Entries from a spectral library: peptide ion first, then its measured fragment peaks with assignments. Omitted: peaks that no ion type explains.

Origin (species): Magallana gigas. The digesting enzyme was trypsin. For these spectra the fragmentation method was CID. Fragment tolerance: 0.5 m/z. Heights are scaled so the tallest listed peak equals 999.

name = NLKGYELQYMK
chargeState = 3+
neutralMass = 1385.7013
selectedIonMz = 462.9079
[580.36]=999 y9++
[569.33]=697 y4+
[441.32]=601 y3+
[705.36]=428 b6+
[341.78]=246 y5++
[682.42]=225 y5+
[555.40]=214 b9++
[576.53]=197 b5+
[353.25]=186 b6++
Estimated confidence: near certain, 99%

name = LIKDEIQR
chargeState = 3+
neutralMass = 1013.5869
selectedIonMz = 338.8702
[394.90]=999 y6++
[451.49]=554 y7++
[303.25]=227 y2+
[199.15]=132 a2+
[386.04]=91 y6-H2O++
[327.39]=69 a3+
[416.41]=64 y3+
[599.41]=46 b5+
[175.15]=39 y1+
[660.41]=36 y5+
[286.21]=26 y2-NH3+
[417.35]=19 y3+ isotope
Estimated confidence: near certain, 99%

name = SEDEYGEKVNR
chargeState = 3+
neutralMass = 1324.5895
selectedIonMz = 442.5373
[555.56]=999 y9++
[217.04]=72 b2+
[433.48]=60 y7++
[189.17]=44 a2+
[620.06]=38 y10++
[497.87]=35 y8++
[610.89]=23 y10-H2O++
Estimated confidence: near certain, 99%

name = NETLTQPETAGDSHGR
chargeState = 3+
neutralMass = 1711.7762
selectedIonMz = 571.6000
[735.62]=999 y14++
[685.09]=401 y13++
[628.47]=376 y6+ or y12++
[726.64]=151 y14-H2O++
[514.01]=143 y10++
[484.82]=140 y14-H2O+++
[554.41]=131 y5-NH3+
[244.17]=102 b2+
[559.40]=61 b5+
[226.12]=55 b2-H2O+
[327.17]=53 b3-H2O+
[440.22]=50 b4-H2O+
[1026.46]=38 y10+
[345.24]=32 b3+
[456.37]=27 y4+
[800.45]=23 y8+
[216.23]=17 a2+
[1027.42]=15 y10+ isotope
Estimated confidence: near certain, 99%